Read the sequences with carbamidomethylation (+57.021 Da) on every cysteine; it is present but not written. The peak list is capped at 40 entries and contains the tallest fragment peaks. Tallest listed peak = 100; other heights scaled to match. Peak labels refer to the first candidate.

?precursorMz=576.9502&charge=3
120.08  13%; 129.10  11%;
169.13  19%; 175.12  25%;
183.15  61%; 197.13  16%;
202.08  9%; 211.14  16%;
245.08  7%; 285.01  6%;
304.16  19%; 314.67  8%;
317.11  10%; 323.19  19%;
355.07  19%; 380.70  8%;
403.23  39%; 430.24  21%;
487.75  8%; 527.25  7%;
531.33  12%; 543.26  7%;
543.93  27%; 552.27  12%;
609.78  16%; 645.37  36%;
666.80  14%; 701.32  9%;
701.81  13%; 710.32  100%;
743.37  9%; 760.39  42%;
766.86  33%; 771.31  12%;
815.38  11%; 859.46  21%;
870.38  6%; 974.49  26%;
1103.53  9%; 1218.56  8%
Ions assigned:
y1: 175.12
y2: 304.16
y3: 403.23
y4: 531.33
y5: 645.37
y5^2+: 323.19
y6: 760.39
y6^2+: 380.70
y7: 859.46
y7^2+: 430.24
y8: 974.49
y8^2+: 487.75
y9: 1103.53
y9^2+: 552.27
y10: 1218.56
y10^2+: 609.78
y11^2+: 666.80
y12^2+: 710.32
y13^2+: 766.86
y14^2+: 815.38
y14^3+: 543.93
b2: 197.13
b8: 870.38
y5-NH3^2+: 314.67
y6-NH3: 743.37
y9-H2O^2+: 543.26
y12-H2O^2+: 701.32
y12-NH3^2+: 701.81
a2: 169.13
internal-PI-CO: 183.15
internal-SN: 202.08
internal-PI: 211.14
internal-DE: 245.08
internal-SND: 317.11
internal-PISND: 527.25
First choice: VPISNDEDVDNKVER
Match probability: 0.99
Competing matches: -
PTMs: none; Matched intensity: 92%; Bonds covered: 14 of 14; Source protein: Serine--tRNA ligase, cytoplasmic (SARS1, P49591); Residues: 143-157; Precursor neutral mass: 1727.829 Da; Stretches of unproven order: none

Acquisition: The sample derives from Homo sapiens. The spectra were recorded with HCD fragmentation.